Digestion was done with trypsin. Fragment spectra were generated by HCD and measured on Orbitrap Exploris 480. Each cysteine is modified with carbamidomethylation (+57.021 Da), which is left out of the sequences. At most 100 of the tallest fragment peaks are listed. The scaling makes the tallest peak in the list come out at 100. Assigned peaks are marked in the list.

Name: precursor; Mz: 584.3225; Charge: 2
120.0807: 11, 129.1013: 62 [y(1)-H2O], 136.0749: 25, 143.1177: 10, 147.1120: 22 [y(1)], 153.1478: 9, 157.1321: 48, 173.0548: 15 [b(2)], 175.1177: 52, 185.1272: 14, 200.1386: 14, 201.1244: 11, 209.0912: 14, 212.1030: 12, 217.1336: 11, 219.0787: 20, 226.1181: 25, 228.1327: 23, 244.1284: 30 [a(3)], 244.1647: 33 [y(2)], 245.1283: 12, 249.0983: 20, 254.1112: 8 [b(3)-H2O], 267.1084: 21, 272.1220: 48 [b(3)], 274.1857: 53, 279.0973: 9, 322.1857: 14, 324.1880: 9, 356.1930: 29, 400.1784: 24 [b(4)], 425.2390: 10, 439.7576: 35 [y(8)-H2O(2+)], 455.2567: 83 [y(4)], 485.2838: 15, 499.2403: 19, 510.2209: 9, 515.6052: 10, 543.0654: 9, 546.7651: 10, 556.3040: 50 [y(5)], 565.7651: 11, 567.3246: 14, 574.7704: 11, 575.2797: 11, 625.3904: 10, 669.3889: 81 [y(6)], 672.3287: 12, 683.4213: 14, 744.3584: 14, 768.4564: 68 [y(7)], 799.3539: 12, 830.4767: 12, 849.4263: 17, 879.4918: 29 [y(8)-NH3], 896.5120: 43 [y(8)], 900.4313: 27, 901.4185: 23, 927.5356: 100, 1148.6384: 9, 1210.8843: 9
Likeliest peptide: DGVQVITPNPK
Confidence: almost certain, 99%
Not ruled out: none
Modified residues: none
Precursor mass error: +0.8 ppm
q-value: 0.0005
Neutral mass: 1166.630 Da